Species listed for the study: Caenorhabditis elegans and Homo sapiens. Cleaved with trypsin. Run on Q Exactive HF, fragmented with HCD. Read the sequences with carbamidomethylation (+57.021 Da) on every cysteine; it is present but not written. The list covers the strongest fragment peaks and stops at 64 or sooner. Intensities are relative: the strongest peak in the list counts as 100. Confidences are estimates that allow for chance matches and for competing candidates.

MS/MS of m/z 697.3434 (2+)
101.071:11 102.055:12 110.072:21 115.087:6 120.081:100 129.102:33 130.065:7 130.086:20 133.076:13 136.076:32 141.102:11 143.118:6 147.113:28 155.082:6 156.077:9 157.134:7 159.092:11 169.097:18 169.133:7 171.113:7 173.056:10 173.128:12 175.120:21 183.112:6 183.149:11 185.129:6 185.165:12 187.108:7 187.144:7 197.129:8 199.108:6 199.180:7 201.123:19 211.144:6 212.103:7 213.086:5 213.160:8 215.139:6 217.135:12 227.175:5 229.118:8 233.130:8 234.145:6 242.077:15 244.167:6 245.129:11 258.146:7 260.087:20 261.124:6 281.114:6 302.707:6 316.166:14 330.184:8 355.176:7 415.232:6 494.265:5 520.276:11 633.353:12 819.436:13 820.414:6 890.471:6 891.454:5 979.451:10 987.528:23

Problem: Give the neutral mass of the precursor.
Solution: 1392.672 Da [(m/z − 1.00728) × 2].

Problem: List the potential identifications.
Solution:
1. DGSFPAWLSGTQK	firm, 99%

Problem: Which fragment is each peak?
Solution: {"120.081": "Imm-F", "129.102": "y1-H2O", "147.113": "y1", "987.528": "y9", "260.087": "b3", "130.086": "y1-NH3", "242.077": "b3-H2O", "316.166": "internal FPA", "819.436": "y7", "633.353": "y6", "520.276": "y5", "159.092": "Imm-W", "101.071": "Imm-Q", "173.056": "b2", "355.176": "internal PAW", "258.146": "y2-NH3", "415.232": "y4-H2O", "890.471": "y8", "494.265": "y9^2"}

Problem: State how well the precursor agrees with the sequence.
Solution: Calculation gives m/z 697.3410, hence an error of +3.5 ppm.

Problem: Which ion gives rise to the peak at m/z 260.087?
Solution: m/z 260.087 is b3: the first 3 residues (DGS), charge 1+.

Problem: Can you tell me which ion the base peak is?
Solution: It is Imm-F at m/z 120.081: the immonium ion of phenylalanine.

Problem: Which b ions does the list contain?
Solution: b2 and b3.